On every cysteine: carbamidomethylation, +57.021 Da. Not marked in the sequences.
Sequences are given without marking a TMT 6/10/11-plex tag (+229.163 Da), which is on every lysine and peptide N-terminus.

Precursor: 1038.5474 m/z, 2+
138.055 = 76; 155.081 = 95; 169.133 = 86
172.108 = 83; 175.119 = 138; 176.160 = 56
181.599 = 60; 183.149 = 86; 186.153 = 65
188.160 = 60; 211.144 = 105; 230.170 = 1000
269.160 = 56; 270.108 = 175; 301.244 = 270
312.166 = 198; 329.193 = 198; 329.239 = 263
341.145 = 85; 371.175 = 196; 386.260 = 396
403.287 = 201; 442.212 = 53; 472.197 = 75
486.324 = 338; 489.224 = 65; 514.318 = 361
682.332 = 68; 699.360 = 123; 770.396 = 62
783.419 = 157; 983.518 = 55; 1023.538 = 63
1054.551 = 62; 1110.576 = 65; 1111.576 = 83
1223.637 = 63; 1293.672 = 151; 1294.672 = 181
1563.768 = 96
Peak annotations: 155.081 int PG | 175.119 y1 | 183.149 int PL-CO | 211.144 int PL | 230.170 whole tag | 270.108 int PGD | 301.244 a1 | 312.166 y3-NH3 | 329.193 y3 | 329.239 b1 | 341.145 int PGDA | 371.175 int PLC | 386.260 b2 | 442.212 int APLC | 472.197 y4-NH3 | 486.324 a3 | 489.224 y4 | 514.318 b3 | 682.332 y6-NH3 | 699.360 y6 | 770.396 y7 | 783.419 b6 | 1023.538 y10 | 1110.576 b11 | 1111.576 b11 13C | 1293.672 y14 | 1294.672 y14 13C
Proposed peptide: VGQPGDAGAAGPVAPLCPGR, secure
Mods: only the fixed ones
Precursor error: +0.8 ppm
Matched intensity: 83%
Backbone bonds with an ion: 11 of 19
Species: Rattus norvegicus
Neutral mass: 2075.080 Da
Order taken from the database: P4-D6, A7-A10, P12-V13, P15-L16, P18-G19

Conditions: Species: Rattus norvegicus. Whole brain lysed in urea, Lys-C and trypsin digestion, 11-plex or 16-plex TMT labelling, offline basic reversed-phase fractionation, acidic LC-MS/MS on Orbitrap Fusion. Digestion protease: trypsin. Fragment spectra were generated by HCD and measured on Orbitrap Fusion.